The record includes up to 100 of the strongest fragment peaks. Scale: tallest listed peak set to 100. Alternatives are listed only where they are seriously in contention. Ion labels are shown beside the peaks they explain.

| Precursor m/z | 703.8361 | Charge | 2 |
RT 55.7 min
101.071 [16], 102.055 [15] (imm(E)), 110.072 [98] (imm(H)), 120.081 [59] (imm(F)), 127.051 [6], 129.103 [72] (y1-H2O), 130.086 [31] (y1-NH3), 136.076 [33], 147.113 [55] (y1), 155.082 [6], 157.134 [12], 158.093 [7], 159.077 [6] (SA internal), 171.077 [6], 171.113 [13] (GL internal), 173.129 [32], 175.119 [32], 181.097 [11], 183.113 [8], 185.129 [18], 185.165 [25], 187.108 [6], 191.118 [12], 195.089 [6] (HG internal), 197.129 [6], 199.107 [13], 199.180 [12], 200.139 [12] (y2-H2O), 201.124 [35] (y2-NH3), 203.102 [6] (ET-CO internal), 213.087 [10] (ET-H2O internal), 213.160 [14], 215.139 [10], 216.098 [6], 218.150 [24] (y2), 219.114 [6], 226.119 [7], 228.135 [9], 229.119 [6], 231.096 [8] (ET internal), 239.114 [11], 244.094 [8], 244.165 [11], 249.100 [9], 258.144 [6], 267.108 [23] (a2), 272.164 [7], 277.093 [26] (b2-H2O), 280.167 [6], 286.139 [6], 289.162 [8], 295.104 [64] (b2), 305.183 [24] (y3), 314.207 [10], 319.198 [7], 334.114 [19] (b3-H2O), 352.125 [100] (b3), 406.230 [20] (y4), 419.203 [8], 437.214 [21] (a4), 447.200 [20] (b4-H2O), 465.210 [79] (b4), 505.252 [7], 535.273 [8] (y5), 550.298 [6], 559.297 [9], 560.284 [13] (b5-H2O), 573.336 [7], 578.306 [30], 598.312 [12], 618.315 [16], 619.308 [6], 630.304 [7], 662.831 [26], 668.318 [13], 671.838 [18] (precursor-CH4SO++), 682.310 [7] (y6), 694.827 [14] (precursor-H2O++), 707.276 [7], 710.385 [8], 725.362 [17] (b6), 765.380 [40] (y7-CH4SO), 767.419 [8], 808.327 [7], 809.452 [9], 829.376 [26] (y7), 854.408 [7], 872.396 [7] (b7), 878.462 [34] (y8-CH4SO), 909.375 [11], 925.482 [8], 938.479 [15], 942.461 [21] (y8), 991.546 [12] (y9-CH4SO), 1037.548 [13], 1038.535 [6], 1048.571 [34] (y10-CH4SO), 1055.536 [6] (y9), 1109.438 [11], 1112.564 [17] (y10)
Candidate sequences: {"[Formyl]-EHGLIFM[Oxidation]ETSAK": "high, 85%"}
Intensity explained: 63%
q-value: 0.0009
Residues the ladder does not order: E1-H2

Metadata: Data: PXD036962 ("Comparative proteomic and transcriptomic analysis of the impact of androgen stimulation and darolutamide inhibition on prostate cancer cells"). The origin of the sample is Homo sapiens. VCaP cells lysed in 5% SDS, trypsin digestion (S-trap), high-pH reverse phase fractionation into 6 fractions, 2 h nanoLC-MS/MS on Q Exactive Plus, label-free quantification with MaxQuant. Sample details: strain: VCaP; material: prostate cancer cell line. The proteins underwent trypsin digestion. MS instrument: Q Exactive Plus | fragmentation: HCD.